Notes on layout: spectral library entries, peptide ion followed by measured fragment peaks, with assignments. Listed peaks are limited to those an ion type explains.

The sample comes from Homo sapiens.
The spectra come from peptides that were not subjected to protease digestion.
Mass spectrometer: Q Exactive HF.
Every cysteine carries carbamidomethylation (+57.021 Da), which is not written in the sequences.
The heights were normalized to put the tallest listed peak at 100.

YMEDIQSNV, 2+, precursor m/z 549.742
m=84.045 i=22 <imm. E-H2O>
m=86.097 i=100 <imm. L/I>
m=87.056 i=29 <imm. N>
m=118.087 i=35 <y(1)>
m=136.076 i=57 <imm. Y>
m=232.129 i=16 <y(2)>
m=267.116 i=48 <a(2)>
m=295.111 i=20 <b(2)>
m=376.117 i=17 <internal-MED>
m=429.210 i=26 <y(4)-H2O>
m=539.181 i=57 <b(4)>
m=624.272 i=43 <a(5)>
m=652.266 i=40 <b(5)>
m=657.322 i=30 <y(6)-H2O>
Confidence: secure, 99%

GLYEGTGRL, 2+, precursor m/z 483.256
m=86.097 i=19 <imm. L/I>
m=136.076 i=98 <imm. Y>
m=143.118 i=55 <a(2)>
m=171.113 i=15 <b(2)>
m=265.119 i=17 <internal-YE-CO>
m=271.178 i=5 <y(2)-NH3>
m=293.113 i=16 <internal-YE>
m=334.177 i=12 <b(3)>
m=446.273 i=6 <y(4)>
m=503.294 i=100 <y(5)>
m=632.336 i=63 <y(6)>
m=795.398 i=32 <y(7)>
Confidence: secure, 99%